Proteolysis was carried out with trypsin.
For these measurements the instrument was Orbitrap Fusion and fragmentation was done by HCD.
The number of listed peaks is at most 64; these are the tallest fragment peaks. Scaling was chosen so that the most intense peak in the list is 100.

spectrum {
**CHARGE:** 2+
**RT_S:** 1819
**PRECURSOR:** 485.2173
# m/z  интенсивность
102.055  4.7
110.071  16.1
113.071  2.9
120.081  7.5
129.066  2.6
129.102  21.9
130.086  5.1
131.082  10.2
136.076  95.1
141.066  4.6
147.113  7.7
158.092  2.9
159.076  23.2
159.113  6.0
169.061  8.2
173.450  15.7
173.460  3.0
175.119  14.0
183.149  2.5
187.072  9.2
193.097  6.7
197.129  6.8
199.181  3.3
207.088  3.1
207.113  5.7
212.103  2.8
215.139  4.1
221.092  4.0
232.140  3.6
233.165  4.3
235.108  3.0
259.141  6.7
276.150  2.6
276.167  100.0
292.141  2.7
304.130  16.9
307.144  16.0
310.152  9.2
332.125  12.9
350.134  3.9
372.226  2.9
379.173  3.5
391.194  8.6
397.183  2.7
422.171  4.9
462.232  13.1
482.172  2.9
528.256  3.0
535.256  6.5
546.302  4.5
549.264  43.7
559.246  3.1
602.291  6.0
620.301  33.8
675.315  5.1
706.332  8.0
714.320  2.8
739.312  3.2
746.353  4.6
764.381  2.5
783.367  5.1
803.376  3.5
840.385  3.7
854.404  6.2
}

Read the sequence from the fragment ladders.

The precursor, m/z 485.2173 with charge state 2+, has neutral mass 968.420 Da.

We read the y series from the C-terminus, starting from water plus a proton (19.018):
y1 175.119: +156.101 = R
y2 276.167: +101.048 = T
y3 391.194: +115.027 = D
y4 462.232: +71.038 = A
y5 549.264: +87.032 = S
y6 620.301: +71.037 = A
y7 783.367: +163.066 = Y
y8 840.385: +57.018 = G
Taking the last y ion from MH+ leaves 129.04 = E

b series, N-terminal residue first, counted from a proton (1.007):
b 187.072: +186.065 = maybe W, or A + D, or E + G; order not shown
b 350.134: +163.062 = Y

EGYASADTR matches; calculated mass 968.420 Da.

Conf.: 99%
Interpreted peaks:
102.055 → a1
136.076 → imm Y
158.092 → y1-NH3
159.076 → a2
169.061 → b2-H2O
175.119 → y1
187.072 → b2
193.097 → GY-CO internal
207.113 → YA-CO internal
221.092 → GY internal
235.108 → YA internal
259.141 → y2-NH3
276.167 → y2
332.125 → b3-H2O
350.134 → b3
391.194 → y3
462.232 → y4
549.264 → y5
602.291 → y6-H2O
620.301 → y6
783.367 → y7
840.385 → y8